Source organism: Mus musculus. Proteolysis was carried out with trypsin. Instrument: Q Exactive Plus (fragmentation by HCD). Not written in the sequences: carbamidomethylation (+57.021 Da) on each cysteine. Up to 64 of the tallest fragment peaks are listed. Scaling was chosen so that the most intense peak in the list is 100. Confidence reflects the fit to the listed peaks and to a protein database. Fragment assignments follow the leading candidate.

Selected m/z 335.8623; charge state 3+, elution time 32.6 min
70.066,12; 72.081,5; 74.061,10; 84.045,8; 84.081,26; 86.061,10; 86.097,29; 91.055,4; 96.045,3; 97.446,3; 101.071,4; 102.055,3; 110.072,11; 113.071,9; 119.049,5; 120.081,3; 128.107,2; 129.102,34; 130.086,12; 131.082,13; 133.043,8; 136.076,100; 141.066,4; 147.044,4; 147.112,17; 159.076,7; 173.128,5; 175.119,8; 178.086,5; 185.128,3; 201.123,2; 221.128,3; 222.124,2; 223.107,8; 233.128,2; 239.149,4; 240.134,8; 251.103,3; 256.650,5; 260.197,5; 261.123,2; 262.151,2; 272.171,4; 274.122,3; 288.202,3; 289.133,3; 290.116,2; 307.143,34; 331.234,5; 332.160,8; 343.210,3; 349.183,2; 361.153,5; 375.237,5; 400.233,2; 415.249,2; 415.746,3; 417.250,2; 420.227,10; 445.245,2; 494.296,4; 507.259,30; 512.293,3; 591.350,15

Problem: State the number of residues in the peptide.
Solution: Peptide length = 9 residues.

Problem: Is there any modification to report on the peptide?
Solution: No.

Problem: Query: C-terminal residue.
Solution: Lysine, written K.

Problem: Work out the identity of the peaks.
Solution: 136.076 is immonium Y, 129.102 is y1-H2O, 86.097 is immonium L/I, 84.081 is immonium K-NH3, 147.112 is y1, 591.350 is y5, 131.082 is a2, 70.066 is immonium P, 130.086 is y1-NH3, 74.061 is y1²⁺, 332.160 is internal PYA, 84.045 is immonium Q-NH3, 159.076 is b2, 260.197 is y2, 331.234 is y3, 101.071 is immonium Q, 141.066 is b2-H2O, 494.296 is y4, 185.128 is internal AL, 415.746 is y7-NH3²⁺, 261.123 is internal PY, 233.128 is internal PY-CO, 445.245 is internal PYAL

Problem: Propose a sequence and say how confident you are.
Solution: {"GTQKPYALK": 0.99}

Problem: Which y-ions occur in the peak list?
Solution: y1, y2, y3, y4 and y5.

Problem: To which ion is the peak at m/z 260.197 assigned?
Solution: That's y2 at m/z 260.197, in other words the last 2 residues (LK), charge 1+.